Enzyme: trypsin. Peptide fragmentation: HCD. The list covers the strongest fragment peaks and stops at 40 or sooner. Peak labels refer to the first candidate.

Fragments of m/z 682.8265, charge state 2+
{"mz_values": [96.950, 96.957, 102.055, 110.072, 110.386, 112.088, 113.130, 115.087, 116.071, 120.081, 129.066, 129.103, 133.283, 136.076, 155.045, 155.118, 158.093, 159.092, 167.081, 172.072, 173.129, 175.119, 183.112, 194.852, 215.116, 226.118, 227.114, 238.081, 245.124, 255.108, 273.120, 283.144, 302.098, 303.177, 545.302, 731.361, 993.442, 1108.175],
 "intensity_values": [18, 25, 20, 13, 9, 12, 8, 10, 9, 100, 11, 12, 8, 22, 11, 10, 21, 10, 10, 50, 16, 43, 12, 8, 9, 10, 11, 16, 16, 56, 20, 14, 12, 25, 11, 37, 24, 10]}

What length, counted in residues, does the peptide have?
Length: 13 residues.

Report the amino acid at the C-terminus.
R, arginine.

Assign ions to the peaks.
imm(E) 102.055 | imm(R-NH3) 112.088 | imm(F) 120.081 | internal AG 129.066 | b2-NH3 155.045 | y1-NH3 158.093 | b2 172.072 | y1 175.119 | y2-NH3 215.116 | a3 245.124 | b3-H2O 255.108 | b3 273.120 | internal DGE 302.098 | y3 303.177 | y5 545.302 | y7 731.361

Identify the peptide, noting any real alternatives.
GNTVFDGELEAGR (high, 99%)

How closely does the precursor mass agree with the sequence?
Against the calculated m/z of 682.8257, the error is +1.2 ppm.